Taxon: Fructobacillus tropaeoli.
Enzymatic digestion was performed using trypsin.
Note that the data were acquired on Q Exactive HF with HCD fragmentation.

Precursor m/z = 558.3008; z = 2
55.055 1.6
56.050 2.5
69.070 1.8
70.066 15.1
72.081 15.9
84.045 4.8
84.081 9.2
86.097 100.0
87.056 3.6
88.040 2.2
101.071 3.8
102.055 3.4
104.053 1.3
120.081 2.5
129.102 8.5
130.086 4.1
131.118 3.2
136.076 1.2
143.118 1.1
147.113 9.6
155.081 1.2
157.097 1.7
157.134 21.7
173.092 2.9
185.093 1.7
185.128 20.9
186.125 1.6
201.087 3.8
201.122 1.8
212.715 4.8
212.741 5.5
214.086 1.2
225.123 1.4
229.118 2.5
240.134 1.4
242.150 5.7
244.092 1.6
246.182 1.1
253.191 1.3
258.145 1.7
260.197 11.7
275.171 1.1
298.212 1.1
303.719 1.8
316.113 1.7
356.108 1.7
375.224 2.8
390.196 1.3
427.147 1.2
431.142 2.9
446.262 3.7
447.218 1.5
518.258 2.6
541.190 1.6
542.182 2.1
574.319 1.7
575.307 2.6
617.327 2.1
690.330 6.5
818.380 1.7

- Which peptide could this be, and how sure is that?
  LAIQDEADLK - 0.99

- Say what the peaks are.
  84.045 (imm E-H2O) | 84.081 (imm K-NH3) | 86.097 (imm L/I) | 88.040 (imm D) | 101.071 (imm Q) | 102.055 (imm E) | 129.102 (y1-H2O) | 130.086 (y1-NH3) | 147.113 (y1) | 157.134 (a2) | 173.092 (int(EA-CO)) | 185.128 (b2) | 201.087 (int(EA)) | 201.122 (int(DL-CO)) | 229.118 (int(DL)) | 242.150 (int(IQ)) | 244.092 (int(QD)) | 260.197 (y2) | 298.212 (b3) | 316.113 (int(DEA)) | 375.224 (y3) | 431.142 (int(DEAD)) | 446.262 (y4) | 575.307 (y5) | 690.330 (y6)

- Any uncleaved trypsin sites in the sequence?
  None were missed.